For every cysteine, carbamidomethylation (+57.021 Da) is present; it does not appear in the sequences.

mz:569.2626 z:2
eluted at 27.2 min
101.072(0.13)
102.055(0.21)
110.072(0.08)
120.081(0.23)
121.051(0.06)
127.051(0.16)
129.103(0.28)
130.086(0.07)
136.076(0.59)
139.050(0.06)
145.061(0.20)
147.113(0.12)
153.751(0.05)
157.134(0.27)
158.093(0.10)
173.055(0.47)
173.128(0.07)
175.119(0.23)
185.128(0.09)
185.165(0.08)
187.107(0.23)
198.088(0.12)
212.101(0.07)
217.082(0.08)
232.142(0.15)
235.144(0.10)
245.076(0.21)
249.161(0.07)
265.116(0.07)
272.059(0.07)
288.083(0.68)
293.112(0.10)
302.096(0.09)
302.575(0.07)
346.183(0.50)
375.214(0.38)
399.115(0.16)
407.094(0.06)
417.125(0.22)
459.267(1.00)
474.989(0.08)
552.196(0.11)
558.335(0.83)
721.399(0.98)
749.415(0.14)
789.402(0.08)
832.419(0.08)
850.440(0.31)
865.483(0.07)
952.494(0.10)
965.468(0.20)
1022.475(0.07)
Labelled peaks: 102.055 is E immonium, 136.076 is Y immonium, 145.061 is a2, 158.093 is y1-NH3, 173.055 is b2, 175.119 is y1, 217.082 is int DE-CO, 232.142 is y2, 245.076 is int DE, 265.116 is int EY-CO, 288.083 is b3, 293.112 is int EY, 302.096 is int GDE, 346.183 is y3, 399.115 is b4-H2O, 417.125 is b4, 459.267 is y4, 558.335 is y5, 721.399 is y6, 850.440 is y7, 965.468 is y8
Proposed peptide: DGDEYVLNGR (confidence 99%)
Elemental formula: C47H72N14O19 | Monoisotopic mass: 1136.5098 Da | Precursor error: +0.7 ppm | Bonds covered: 8 of 9 | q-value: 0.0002 | Order taken from the database: D1-G2

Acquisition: The proteins underwent trypsin digestion. Precursors were fragmented using HCD; instrument: Q Exactive HF.